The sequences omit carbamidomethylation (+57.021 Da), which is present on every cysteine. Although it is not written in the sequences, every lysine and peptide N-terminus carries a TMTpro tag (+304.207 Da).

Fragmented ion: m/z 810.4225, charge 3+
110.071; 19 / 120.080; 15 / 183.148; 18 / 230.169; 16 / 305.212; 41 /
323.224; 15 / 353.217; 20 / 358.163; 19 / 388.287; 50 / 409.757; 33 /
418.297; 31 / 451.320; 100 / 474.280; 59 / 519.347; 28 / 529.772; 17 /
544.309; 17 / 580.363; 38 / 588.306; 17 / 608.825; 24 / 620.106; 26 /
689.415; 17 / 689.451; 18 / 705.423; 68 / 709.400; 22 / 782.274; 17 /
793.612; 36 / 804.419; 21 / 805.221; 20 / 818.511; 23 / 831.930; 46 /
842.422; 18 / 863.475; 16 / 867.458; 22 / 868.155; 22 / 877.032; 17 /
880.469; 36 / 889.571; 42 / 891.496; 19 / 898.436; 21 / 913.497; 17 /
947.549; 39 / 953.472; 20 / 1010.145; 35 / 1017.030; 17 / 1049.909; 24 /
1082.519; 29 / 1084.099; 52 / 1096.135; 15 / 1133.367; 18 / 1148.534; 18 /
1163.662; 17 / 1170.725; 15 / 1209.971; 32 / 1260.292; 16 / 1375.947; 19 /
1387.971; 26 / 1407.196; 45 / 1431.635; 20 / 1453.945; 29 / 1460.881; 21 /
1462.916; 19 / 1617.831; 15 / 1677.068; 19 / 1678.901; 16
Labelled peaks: {"451.320": "y1 +K", "580.363": "y2 +E", "709.400": "y3 +E", "953.472": "y5 +DE", "1082.519": "y6 +E", "418.297": "b1 +L", "519.347": "b2 +T", "705.423": "b3 +W", "818.511": "b4 +L", "947.549": "b5 +E", "804.419": "precursor-H2O^3", "358.163": "int IED", "305.212": "cleaved tag"}
Proposed sequence: LTWLEASEIEDEEEK (confidence 99%)
Modifications: only the fixed ones | Calculated monoisotopic mass: 2428.2506 Da | Intensity explained: 28% | Bond coverage: 10 of 14 | From protein: Arf-GAP with Rho-GAP domain, ANK repeat and PH domain-containing protein 1 (ARAP1, Q96P48) | Residues: 1049-1063 | Taxon: Homo sapiens | Measured neutral mass: 2428.246 Da

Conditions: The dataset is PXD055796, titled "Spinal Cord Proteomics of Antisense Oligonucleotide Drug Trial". This sample is of Homo sapiens origin. Sample details: run type: fraction series; material: spinal cord tissue; extract: high-pH reversed-phase peptide fraction; fraction: 60. Peptides were produced with trypsin as the protease. Fragmentation was carried out by HCD, with Orbitrap Astral as the instrument.